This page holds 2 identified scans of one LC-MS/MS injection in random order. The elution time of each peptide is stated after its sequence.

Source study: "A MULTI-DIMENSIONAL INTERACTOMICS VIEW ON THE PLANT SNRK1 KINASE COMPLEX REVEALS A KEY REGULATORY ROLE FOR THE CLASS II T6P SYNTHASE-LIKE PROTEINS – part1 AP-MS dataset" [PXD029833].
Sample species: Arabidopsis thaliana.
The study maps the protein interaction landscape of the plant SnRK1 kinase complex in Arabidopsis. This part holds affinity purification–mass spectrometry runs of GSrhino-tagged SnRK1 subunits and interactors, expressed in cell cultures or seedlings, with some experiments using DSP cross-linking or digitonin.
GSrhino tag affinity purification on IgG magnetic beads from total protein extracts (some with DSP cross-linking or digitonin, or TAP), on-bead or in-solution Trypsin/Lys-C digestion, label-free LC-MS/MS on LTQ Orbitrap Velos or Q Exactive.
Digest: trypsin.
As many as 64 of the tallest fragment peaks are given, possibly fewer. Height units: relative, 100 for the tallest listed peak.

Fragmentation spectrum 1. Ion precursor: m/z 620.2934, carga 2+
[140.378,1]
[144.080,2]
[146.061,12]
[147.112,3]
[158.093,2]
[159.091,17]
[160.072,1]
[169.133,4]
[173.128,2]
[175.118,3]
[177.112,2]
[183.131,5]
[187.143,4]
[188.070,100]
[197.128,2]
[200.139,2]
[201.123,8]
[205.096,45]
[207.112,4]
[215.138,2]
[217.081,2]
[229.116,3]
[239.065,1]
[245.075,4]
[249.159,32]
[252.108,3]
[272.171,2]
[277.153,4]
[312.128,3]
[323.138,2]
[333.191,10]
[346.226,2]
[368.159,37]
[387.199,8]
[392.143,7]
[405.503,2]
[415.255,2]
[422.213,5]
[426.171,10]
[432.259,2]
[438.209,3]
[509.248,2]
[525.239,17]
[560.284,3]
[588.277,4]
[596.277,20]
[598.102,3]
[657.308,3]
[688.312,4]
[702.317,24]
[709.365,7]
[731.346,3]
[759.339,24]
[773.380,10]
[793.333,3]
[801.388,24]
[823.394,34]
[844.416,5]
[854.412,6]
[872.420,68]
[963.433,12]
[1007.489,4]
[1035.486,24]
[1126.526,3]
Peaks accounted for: 205.096 -> y1 +W, 368.159 -> y2 +Y, 963.433 -> y8, 277.153 -> b2 +YI, 588.277 -> b5 +SSH, 702.317 -> b6 +N, 801.388 -> b7 +V, 872.420 -> b8 +A, 1035.486 -> b9 +Y, 854.412 -> b8-H2O, 509.248 -> b9-H2O^2, 249.159 -> a2, 560.284 -> a5, 1007.489 -> a9, 173.128 -> internal-IS-CO, 201.123 -> internal-IS, 252.108 -> internal-HN, 312.128 -> internal-SSH, 422.213 -> internal-HNVA, 426.171 -> internal-SSHN, 438.209 -> internal-SHNV, 159.091 -> imm W
Matches:
#1 YISSHNVAYW | very high
Retention time: 30.8 min

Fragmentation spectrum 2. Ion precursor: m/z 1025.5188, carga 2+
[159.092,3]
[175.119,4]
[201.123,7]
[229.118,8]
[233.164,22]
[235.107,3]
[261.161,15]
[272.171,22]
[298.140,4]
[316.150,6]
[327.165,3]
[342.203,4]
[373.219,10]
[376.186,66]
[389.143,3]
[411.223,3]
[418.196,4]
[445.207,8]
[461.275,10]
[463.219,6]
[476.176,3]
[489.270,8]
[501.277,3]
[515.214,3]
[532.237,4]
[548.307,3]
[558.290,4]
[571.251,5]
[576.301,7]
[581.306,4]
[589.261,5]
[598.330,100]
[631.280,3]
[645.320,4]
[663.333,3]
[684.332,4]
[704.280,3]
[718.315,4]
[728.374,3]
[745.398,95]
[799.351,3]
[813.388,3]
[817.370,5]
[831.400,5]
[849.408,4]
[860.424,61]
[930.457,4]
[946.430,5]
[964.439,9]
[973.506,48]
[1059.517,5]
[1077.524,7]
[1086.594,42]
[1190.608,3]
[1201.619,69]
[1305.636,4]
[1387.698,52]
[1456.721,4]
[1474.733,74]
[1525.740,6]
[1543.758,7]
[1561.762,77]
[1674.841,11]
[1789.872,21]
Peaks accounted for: 175.119 -> y1 +R, 272.171 -> y2 +P, 373.219 -> y3 +T, 501.277 -> y4 +Q, 598.330 -> y5 +P, 745.398 -> y6 +F, 860.424 -> y7 +D, 973.506 -> y8 +L, 1086.594 -> y9 +L, 1201.619 -> y10 +D, 1387.698 -> y11 +W, 1474.733 -> y12 +S, 1561.762 -> y13 +S, 1674.841 -> y14 +L, 1789.872 -> y15 +D, 261.161 -> b2 +FL, 376.186 -> b3 +D, 489.270 -> b4 +L, 576.301 -> b5 +S, 663.333 -> b6 +S, 849.408 -> b7 +W, 964.439 -> b8 +D, 1077.524 -> b9 +L, 1190.608 -> b10 +L, 1305.636 -> b11 +D, 581.306 -> y5-NH3, 728.374 -> y6-NH3, 1456.721 -> y12-H2O, 1543.758 -> y13-H2O, 558.290 -> b5-H2O, 645.320 -> b6-H2O, 831.400 -> b7-H2O, 946.430 -> b8-H2O, 1059.517 -> b9-H2O, 233.164 -> a2, 461.275 -> a4, 548.307 -> a5, 201.123 -> internal-LS, 229.118 -> internal-LD, 298.140 -> internal-DLS-H2O, 316.150 -> internal-DLS, 327.165 -> internal-PQT, 342.203 -> internal-LDL, 389.143 -> internal-SWD, 476.176 -> internal-SSWD, 159.092 -> imm W
Matches:
#1 FLDLSSWDLLDFPQTPR | very high
Retention time: 37.2 min